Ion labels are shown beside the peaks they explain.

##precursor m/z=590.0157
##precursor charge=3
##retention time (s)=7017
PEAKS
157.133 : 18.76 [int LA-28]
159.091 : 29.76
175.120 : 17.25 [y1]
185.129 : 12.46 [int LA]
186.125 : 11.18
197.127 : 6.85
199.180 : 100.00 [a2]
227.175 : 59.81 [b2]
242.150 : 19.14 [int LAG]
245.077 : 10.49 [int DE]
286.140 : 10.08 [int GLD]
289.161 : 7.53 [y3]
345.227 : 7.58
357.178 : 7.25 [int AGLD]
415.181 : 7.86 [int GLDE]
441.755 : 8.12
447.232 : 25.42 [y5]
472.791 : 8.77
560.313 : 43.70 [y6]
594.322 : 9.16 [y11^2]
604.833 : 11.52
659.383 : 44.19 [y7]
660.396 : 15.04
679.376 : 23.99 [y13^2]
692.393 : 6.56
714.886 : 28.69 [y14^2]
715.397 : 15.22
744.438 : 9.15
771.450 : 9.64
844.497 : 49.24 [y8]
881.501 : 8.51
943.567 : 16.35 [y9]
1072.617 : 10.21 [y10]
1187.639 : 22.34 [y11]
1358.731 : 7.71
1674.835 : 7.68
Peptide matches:
- LLLAGLDEVK[+57.0215]VLSAGGR (probable, 90%)
Calculated monoisotopic mass: 1767.0254 Da; Cleavages seen: 12 of 16; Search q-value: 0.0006; Source protein: DNA topoisomerase 4 subunit A (parC, Q1LKD0); Order not shown by the fragments: G5-L6, S13-A14

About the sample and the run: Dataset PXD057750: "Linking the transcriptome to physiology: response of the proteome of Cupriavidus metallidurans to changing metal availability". The sample was taken from Cupriavidus metallidurans CH34. Conditions of this sample: medium: Tris-buffered mineral salt medium with sodium gluconate. Cleavage enzyme: trypsin. Measured on Orbitrap Exploris 480 (HCD).